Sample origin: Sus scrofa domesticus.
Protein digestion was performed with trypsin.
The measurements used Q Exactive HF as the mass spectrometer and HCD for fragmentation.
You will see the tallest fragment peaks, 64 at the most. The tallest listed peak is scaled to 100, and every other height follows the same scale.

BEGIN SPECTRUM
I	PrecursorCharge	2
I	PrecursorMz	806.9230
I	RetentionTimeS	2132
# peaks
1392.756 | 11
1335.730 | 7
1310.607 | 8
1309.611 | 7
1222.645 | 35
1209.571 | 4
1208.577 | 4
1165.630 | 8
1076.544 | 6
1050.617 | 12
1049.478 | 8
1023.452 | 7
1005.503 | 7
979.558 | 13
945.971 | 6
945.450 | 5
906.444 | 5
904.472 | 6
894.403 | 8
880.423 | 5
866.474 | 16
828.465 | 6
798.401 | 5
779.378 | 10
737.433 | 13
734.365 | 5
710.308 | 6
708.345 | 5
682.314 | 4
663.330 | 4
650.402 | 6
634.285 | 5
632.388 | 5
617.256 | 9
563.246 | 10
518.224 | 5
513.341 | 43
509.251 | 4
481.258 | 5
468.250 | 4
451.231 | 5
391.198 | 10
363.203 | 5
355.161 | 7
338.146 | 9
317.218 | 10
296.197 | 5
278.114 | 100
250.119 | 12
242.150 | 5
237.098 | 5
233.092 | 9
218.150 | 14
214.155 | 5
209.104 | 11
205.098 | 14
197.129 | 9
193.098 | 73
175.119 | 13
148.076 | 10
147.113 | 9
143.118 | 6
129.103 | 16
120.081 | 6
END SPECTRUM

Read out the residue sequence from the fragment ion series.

Precursor m/z 806.9230 at 2+ works out to 1611.831 Da neutral mass.

The y series goes from the C-terminus, and its starting value is water plus a proton (19.018):
y1 147.113: +128.095 = K
y2 218.150: +71.037 = A
y3 317.218: +99.068 = V
y5 513.341: +196.123 = a gap consistent with P + V
y6 650.402: +137.061 = H
y7 737.433: +87.031 = S
y8 866.474: +129.041 = E
y9 979.558: +113.084 = L/I
y(n) 1165.630: +186.072 = a gap consistent with W, or A + D, or E + G
y(n) 1222.645: +57.015 = G
y(n) 1335.730: +113.085 = L/I
y(n) 1392.756: +57.026 = G
End of the y ladder to MH+: 220.08 = Y with the terminal +57.02

b ions in order from the N-terminus, measured from a proton (1.007):
b2 278.114: +277.107 = a gap consistent with N + Y
b3 391.198: +113.084 = L/I
b5 563.246: +172.048 = a gap consistent with D + G
b6 634.285: +71.039 = A

From b 563.246, y 1165.630 and the neutral mass: 115.03 = D

Combined: [Carbamidomethyl]-YGLGDALESH<196.123>VAK. These steps give only the mass of each gap. I and L are not distinguished.

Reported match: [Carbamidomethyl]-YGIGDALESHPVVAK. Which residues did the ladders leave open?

196.123 = PV (calculated 196.121)
Calculated mass 1611.826 Da; observed 1611.831 Da.

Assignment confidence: 85%
Ion assignments: b_2 = 278.11, a_1 = 193.10, y_5 = 513.34, y_12 = 1222.65, y_1-H2O = 129.10, y_8 = 866.47, y_2 = 218.15, y_7 = 737.43, y_9 = 979.56, a_2 = 250.12, y_14 = 1392.76, b_3 = 391.20, b_5 = 563.25, y_3 = 317.22, y_1 = 147.11, int. PV = 197.13, y_11 = 1165.63, y_13 = 1335.73, y_6 = 650.40, int. PVV = 296.20, b_6 = 634.29, a_3 = 363.20, precursor-NH3^2+ = 798.40